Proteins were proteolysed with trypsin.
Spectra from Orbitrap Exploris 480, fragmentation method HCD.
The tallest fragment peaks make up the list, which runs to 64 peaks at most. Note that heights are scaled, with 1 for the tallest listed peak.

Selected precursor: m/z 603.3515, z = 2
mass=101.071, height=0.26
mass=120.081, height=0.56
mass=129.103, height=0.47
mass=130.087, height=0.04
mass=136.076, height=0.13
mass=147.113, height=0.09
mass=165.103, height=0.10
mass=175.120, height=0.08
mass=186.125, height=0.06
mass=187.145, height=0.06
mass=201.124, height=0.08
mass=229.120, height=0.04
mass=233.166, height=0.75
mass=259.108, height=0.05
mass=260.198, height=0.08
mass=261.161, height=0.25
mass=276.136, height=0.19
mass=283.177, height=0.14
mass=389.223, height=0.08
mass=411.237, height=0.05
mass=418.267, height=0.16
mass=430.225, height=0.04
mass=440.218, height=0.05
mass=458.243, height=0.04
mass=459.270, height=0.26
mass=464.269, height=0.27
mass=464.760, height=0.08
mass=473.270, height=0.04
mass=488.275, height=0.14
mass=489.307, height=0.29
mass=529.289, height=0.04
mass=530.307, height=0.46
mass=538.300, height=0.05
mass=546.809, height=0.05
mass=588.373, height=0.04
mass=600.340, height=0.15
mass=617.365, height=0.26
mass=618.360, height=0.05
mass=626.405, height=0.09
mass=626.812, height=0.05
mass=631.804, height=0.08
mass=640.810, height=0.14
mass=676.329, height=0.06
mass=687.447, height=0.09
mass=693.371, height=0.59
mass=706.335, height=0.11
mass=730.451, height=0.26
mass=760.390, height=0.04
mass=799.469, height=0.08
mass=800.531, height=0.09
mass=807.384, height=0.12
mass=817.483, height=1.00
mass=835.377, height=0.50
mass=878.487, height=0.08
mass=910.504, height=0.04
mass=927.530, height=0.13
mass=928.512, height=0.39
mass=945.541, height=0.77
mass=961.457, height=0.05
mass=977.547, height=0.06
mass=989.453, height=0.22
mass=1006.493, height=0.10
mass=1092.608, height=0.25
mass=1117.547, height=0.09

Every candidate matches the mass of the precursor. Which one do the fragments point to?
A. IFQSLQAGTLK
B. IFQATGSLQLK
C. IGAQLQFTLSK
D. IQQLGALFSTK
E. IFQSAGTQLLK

Select A (IFQSLQAGTLK). Number of matched b and y ions: 13 for A, 10 for B, 3 for C, 3 for D and 10 for E.

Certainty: near certain
Ions assigned: y1 147.113, y2 260.198, y4 418.267, y5 489.307, y6 617.365, y7 730.451, y8 817.483, y9 945.541, y9^2+ 473.270, y10 1092.608, y10^2+ 546.809, b2 261.161, b3 389.223, y1-H2O 129.103, y1-NH3 130.087, y6-NH3 600.340, y8-H2O 799.469, y9-H2O 927.530, y9-NH3 928.512, y9-H2O^2+ 464.269, y9-NH3^2+ 464.760, y10-NH3^2+ 538.300, b4-H2O 458.243, a2 233.166, SL internal 201.124, FQ internal 276.136, Q immonium 101.071, F immonium 120.081
Likely interfering peptide: SWRFEEPGKYAGLGGR (3+, m/z 603.98): y1 175.120, b3 430.225, y5 459.270, y6 530.307, y7 693.371, b5 706.335, b6 835.377, y9 878.487, b8 989.453, b9 1117.547